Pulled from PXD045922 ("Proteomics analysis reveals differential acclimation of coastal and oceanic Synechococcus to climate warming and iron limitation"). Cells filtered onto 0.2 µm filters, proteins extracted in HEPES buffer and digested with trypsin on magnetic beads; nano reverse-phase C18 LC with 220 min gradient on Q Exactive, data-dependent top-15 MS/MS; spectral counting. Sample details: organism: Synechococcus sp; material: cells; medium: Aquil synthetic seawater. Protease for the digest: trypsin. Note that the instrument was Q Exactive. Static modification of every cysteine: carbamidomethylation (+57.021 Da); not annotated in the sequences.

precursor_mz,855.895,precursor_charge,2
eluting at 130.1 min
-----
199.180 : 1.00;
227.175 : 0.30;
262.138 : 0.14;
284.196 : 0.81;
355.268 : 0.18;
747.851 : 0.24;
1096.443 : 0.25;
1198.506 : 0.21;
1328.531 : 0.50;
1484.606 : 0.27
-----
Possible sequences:
1. IIGVMTFDDGGEVDDK | 90%
Mods: none
Chemical formula: C73H115N17O28S
Calculated monoisotopic mass: 1709.7818 Da
Matched intensity: 84%
Cleavages seen: 5 of 15
Neutral mass: 1709.775 Da
Fragment matches:
mz,ion
199.180,a2
284.196,b3
1328.531,y12
227.175,b2
1484.606,y14
1096.443,y10
262.138,y2